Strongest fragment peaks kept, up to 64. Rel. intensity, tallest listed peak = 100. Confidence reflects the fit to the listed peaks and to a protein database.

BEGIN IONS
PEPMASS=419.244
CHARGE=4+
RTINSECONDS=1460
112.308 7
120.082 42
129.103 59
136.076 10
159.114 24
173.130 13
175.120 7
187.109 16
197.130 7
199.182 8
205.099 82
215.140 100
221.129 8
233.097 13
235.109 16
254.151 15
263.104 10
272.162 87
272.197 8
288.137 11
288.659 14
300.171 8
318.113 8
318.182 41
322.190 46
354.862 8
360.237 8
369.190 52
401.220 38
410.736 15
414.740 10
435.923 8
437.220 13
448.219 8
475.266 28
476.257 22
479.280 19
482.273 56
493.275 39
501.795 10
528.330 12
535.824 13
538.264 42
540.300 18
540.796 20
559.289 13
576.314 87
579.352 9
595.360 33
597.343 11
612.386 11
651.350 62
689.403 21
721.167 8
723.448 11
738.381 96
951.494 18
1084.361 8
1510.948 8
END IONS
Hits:
#1 RPDILKDFITDRGK (confidence 99%)
Modifications: none
Chemical formula: C74H124N22O22
Calculated monoisotopic mass: 1672.9261 Da
Matched intensity: 38%
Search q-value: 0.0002
Source protein: Small ribosomal subunit protein bS18 (rpsR, A0A4P6HMZ9)
Neutral mass: 1672.947 Da
Residues the ladder does not order: R1-D3, D7-F8, R12-K14
Peaks accounted for: 120.082 (immonium F) | 129.103 (y1-H2O) | 187.109 (y2-NH3) | 288.659 (y5(2+)) | 360.237 (y3) | 369.190 (b3) | 410.736 (b7-H2O(2+)) | 414.740 (precursor-H2O(4+)) | 435.923 (y11(3+)) | 475.266 (y4) | 476.257 (y8(2+)) | 482.273 (b4) | 493.275 (b8(2+)) | 540.300 (y9(2+)) | 559.289 (y5-NH3) | 576.314 (y5) | 595.360 (b5) | 689.403 (y6) | 723.448 (b6) | 951.494 (y8)

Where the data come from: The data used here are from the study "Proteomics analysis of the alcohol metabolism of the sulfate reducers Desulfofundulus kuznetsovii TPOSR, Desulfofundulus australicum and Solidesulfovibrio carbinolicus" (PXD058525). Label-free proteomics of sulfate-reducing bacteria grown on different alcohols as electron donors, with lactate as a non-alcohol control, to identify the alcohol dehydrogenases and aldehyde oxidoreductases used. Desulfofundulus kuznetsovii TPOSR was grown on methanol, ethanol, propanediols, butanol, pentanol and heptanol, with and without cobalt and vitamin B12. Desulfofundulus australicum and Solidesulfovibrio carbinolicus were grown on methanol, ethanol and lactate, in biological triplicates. Experimental condition: material: cells; genotype: wild type; treatment: electron donor: ethanol; dose: 20 mM; medium: sulfate basal medium with cobalt and vitamin B12; time: mid-exponential phase. The peptides come from proteins digested with trypsin. For these measurements the instrument was Orbitrap Exploris 480 and fragmentation was done by HCD.